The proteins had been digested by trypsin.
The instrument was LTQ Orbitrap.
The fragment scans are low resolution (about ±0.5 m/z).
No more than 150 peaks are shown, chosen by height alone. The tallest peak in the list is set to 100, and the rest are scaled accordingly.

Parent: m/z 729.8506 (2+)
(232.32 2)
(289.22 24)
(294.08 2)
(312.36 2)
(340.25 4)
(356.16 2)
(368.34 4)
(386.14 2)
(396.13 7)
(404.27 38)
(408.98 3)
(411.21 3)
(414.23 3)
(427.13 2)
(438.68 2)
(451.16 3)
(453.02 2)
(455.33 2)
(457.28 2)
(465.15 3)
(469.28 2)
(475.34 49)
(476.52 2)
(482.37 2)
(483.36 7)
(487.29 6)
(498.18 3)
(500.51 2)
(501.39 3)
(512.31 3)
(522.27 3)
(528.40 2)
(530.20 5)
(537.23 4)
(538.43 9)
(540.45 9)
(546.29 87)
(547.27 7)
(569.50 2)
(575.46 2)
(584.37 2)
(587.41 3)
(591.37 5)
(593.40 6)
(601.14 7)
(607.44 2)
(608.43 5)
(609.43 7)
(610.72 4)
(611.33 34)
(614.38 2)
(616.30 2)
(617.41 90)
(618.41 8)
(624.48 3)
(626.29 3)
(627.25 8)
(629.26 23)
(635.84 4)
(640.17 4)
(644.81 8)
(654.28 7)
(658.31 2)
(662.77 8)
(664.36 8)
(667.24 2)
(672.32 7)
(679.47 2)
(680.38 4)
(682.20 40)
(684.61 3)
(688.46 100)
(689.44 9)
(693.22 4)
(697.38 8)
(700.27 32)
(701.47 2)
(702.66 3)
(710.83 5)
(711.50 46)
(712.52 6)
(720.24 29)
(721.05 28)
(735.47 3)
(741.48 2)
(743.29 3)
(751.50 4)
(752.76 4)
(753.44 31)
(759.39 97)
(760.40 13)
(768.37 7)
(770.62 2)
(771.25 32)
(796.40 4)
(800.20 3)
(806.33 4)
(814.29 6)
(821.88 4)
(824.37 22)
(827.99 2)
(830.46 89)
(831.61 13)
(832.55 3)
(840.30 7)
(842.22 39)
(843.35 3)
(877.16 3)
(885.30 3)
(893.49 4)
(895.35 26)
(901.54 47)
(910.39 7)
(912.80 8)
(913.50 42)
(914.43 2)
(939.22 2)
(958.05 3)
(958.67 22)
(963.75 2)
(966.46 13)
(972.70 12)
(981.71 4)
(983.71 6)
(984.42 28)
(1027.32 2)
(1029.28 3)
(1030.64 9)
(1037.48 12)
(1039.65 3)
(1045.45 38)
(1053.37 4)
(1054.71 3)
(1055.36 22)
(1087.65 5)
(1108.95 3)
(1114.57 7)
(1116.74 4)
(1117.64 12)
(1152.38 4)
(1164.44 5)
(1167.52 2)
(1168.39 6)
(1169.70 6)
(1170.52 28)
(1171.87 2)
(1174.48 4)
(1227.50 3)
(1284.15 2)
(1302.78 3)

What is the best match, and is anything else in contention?
GLGGESGAAAAAAADGGR
Match probability: 85%
Could also be: another sequence or form - 15%

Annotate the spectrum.
y(3) (289.22); y(4) (404.27); y(5) (475.34); y(6) (546.29); y(7) (617.41); y(8) (688.46); y(9) (759.39); y(10) (830.46); y(11) (901.54); y(12) (958.67); y(13) (1045.45); y(14) (1174.48); b(5) (414.23); b(6) (501.39); b(8) (629.26); b(9) (700.27); b(10) (771.25); b(11) (842.22); b(12) (913.50); b(13) (984.42); b(14) (1055.36); b(15) (1170.52); b(16) (1227.50); y(9)-H2O (741.48); b(5)-H2O (396.13); b(7)-H2O (540.45); b(8)-H2O (611.33); b(10)-H2O (753.44); b(11)-H2O (824.37); b(12)-H2O (895.35); b(13)-H2O (966.46); b(14)-H2O (1037.48); y(5) M+1 (476.52); y(6) M+1 (547.27); y(7) M+1 (618.41); y(8) M+1 (689.44); y(9) M+1 (760.40); y(10) M+1 (831.61); b(11) M+1 (843.35); b(12) M+1 (914.43)